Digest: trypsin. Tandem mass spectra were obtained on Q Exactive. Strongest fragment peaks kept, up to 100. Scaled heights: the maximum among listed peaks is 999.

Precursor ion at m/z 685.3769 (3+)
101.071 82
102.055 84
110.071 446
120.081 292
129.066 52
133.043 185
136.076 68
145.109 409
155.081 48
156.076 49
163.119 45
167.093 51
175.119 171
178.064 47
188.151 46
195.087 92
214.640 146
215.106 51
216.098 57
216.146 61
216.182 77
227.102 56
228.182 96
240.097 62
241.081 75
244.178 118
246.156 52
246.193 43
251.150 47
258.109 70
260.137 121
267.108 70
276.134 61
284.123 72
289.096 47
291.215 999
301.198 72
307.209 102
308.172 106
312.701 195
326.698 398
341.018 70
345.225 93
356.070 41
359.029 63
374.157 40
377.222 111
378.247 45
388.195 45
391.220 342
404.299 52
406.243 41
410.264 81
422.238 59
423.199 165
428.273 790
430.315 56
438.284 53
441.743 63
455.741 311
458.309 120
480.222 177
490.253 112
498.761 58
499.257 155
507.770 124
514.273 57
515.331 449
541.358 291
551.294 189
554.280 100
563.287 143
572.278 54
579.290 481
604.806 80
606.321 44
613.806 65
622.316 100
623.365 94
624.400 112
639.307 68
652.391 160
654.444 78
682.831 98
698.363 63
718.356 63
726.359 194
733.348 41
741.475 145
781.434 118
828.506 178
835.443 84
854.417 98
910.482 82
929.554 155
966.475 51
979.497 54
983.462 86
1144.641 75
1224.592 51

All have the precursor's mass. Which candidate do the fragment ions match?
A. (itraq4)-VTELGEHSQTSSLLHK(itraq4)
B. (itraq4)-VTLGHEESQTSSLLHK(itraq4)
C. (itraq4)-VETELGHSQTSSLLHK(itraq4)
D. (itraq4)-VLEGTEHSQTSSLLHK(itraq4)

Selected: B, (itraq4)-VTLGHEESQTSSLLHK(itraq4).

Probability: 99%
Assignments: 291.215 [y_1], 428.273 [y_2], 515.331 [b_4], 110.071 [immonium H], 145.109 [whole tag], 326.698 [b_5++], 391.220 [b_6++], 455.741 [b_7++], 541.358 [y_3], 828.506 [y_6], 652.391 [b_5], 929.554 [y_7], 499.257 [b_8++], 214.640 [y_2++], 741.475 [y_5], 563.287 [b_9++], 458.309 [b_3], 244.178 [b_1], 781.434 [b_6], 490.253 [b_8-H2O++], 308.172 [internal-LGH], 554.280 [b_9-H2O++], 345.225 [b_2], 195.087 [internal-GH], 102.055 [immonium E], 101.071 [immonium Q], 910.482 [b_7], 410.264 [y_2-H2O], 604.806 [b_10-H2O++], 654.444 [y_4], 216.182 [a_1], 1144.641 [y_9], 267.108 [internal-HE], 613.806 [b_10++], 216.098 [internal-SQ], 430.315 [a_3], 979.497 [b_8-H2O], 167.093 [internal-GH-CO], 251.150 [internal-LH], 406.243 [y_6-NH3++]